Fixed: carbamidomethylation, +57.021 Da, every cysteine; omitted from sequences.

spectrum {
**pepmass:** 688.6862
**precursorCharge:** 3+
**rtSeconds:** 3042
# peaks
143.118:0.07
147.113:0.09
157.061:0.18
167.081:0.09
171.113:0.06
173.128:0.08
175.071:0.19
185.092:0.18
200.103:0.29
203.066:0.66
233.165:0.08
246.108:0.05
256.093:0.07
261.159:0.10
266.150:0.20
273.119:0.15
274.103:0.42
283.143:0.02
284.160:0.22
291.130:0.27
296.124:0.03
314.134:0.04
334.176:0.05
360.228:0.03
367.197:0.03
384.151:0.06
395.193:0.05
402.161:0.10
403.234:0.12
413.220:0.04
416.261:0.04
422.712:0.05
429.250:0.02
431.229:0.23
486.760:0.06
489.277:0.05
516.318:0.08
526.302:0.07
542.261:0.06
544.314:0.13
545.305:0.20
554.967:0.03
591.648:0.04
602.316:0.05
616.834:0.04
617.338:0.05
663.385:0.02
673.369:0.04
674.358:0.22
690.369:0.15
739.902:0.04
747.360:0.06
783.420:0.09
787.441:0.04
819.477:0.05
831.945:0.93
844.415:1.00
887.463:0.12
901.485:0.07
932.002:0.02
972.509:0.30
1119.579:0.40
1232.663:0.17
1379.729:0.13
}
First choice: SDAQPSVFLFKPSDEQLR
Est. probability: 0.99
Modified residues: none
Calculated mass: 2063.0324 Da
Precursor error: +2.1 ppm
Backbone bonds with an ion: 13 of 17
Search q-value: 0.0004
Protein match: Ig-like domain-containing protein (A0A8C2NQS3)
Position in protein: 118-135
Organism: Capra hircus
Stretches of unproven order: S1-D2, S13-D14, Q16-R18
Fragment assignments: internal PS-18 = 167.081 | a2 = 175.071 | internal PS = 185.092 | internal AQ = 200.103 | b2 = 203.066 | internal FL-28 = 233.165 | a3 = 246.108 | b3-18 = 256.093 | internal FL = 261.159 | internal PSV-18 = 266.150 | b3 = 274.103 | internal PSV = 284.160 | internal SVF = 334.176 | internal VFL = 360.228 | b4-18 = 384.151 | b4 = 402.161 | y3 = 416.261 | y7(2+) = 422.712 | internal PSVF = 431.229 | y8(2+) = 486.760 | internal PSVFL = 544.314 | y4 = 545.305 | y10(2+) = 616.834 | y10(2+) isotope = 617.338 | y11(2+) = 690.369 | y12(2+) = 739.902 | y6 = 747.360 | y13(2+) = 783.420 | y14(2+) = 831.945 | y7 = 844.415 | y15-17(2+) = 887.463 | y8 = 972.509 | y9 = 1119.579 | y10 = 1232.663 | y11 = 1379.729

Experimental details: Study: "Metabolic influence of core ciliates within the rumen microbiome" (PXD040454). Sample organism: Capra hircus. Digestion enzyme: trypsin. MS used: Q Exactive HF.